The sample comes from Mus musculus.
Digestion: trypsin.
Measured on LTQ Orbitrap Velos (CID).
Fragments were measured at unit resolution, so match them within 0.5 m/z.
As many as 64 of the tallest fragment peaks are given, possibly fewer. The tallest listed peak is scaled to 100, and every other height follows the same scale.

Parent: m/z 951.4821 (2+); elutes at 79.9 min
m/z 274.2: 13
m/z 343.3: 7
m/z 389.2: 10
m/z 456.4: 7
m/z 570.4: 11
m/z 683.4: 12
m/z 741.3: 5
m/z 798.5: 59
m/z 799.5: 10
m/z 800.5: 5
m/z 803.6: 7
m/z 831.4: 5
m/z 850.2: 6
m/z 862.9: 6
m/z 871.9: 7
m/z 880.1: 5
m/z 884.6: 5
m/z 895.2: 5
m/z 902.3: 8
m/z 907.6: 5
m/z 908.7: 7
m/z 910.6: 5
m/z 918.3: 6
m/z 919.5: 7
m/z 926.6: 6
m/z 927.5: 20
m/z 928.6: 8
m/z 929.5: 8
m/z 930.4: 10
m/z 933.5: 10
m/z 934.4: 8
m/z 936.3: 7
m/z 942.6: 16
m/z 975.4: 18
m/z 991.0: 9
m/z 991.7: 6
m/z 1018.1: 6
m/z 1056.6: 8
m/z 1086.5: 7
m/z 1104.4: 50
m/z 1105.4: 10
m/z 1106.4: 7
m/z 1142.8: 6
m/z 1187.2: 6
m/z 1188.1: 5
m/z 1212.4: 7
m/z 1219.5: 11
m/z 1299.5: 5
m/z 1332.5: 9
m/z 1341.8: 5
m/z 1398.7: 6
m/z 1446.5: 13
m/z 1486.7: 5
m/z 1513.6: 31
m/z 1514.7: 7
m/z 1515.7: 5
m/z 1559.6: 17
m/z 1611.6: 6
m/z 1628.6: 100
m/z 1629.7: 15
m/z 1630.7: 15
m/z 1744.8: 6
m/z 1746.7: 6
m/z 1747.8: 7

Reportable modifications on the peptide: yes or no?
Yes. Modification list: a TMT 6/10/11-plex tag on the N-terminus and N-ethylmaleimide on C8.

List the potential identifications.
[+229.1629]-LLNLDEGC[+125.0477]SVDDVR
Confidence in the match: very high, 99%

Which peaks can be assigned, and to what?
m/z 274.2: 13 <y2>
m/z 343.3: 7 <b1>
m/z 389.2: 10 <y3>
m/z 456.4: 7 <b2>
m/z 570.4: 11 <b3>
m/z 683.4: 12 <b4>
m/z 741.3: 5 <?>
m/z 798.5: 59 <b5>
m/z 799.5: 10 <b5 isotope>
m/z 800.5: 5 <?>
m/z 803.6: 7 <?>
m/z 831.4: 5 <?>
m/z 850.2: 6 <?>
m/z 862.9: 6 <?>
m/z 871.9: 7 <?>
m/z 880.1: 5 <?>
m/z 884.6: 5 <?>
m/z 895.2: 5 <?>
m/z 902.3: 8 <?>
m/z 907.6: 5 <?>
m/z 908.7: 7 <?>
m/z 910.6: 5 <b6-NH3>
m/z 918.3: 6 <y7>
m/z 919.5: 7 <?>
m/z 926.6: 6 <?>
m/z 927.5: 20 <b6>
m/z 928.6: 8 <b6 isotope>
m/z 929.5: 8 <?>
m/z 930.4: 10 <?>
m/z 933.5: 10 <?>
m/z 934.4: 8 <?>
m/z 936.3: 7 <?>
m/z 942.6: 16 <p-H2O++>
m/z 975.4: 18 <y8>
m/z 991.0: 9 <?>
m/z 991.7: 6 <?>
m/z 1018.1: 6 <?>
m/z 1056.6: 8 <?>
m/z 1086.5: 7 <y9-H2O>
m/z 1104.4: 50 <y9>
m/z 1105.4: 10 <y9 isotope>
m/z 1106.4: 7 <?>
m/z 1142.8: 6 <?>
m/z 1187.2: 6 <?>
m/z 1188.1: 5 <?>
m/z 1212.4: 7 <b8>
m/z 1219.5: 11 <y10>
m/z 1299.5: 5 <b9>
m/z 1332.5: 9 <y11>
m/z 1341.8: 5 <?>
m/z 1398.7: 6 <b10>
m/z 1446.5: 13 <y12>
m/z 1486.7: 5 <?>
m/z 1513.6: 31 <b11>
m/z 1514.7: 7 <b11 isotope>
m/z 1515.7: 5 <?>
m/z 1559.6: 17 <y13>
m/z 1611.6: 6 <b12-NH3>
m/z 1628.6: 100 <b12>
m/z 1629.7: 15 <b12 isotope>
m/z 1630.7: 15 <?>
m/z 1744.8: 6 <?>
m/z 1746.7: 6 <?>
m/z 1747.8: 7 <?>

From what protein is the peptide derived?
DnaJ homolog subfamily C member 28 (Dnajc28, Q8VCE1), residues 52 to 65.

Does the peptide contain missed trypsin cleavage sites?
No, none.